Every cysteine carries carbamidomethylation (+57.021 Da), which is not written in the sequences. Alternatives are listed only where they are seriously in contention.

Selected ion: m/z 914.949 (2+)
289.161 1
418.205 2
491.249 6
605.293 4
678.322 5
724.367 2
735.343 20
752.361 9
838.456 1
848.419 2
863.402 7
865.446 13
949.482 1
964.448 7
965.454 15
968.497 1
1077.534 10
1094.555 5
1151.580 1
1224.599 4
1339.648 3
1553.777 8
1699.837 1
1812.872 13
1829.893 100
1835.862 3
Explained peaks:
ion	m/z
y2 +NR	289.16
y3 +E	418.21
y5 +PY	678.32
y6 +G	735.34
y7 +Q	863.40
y8 +T	964.45
y9 +I	1077.53
y10 +F	1224.60
b3 +FEK[hydroxyisobutyryl]	491.25
b4 +N	605.29
b5 +F	752.36
b6 +I	865.45
b8 +TQ	1094.56
b9 +G	1151.58
b6-NH3	848.42
a5	724.37
Proposed peptide: FEK[hydroxyisobutyryl]NFITQGPYENR
Reliability: 85%
Chemical formula: C83H121N21O26
Explained intensity: 40%
Bonds covered: 9 of 13
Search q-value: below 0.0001

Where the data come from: Material from Mus musculus was analysed. Conditions of this sample: material: kidney. enzyme=trypsin. Instrument | timsTOF Pro. Fragments with a clear isotope pattern were recalculated as singly charged ions.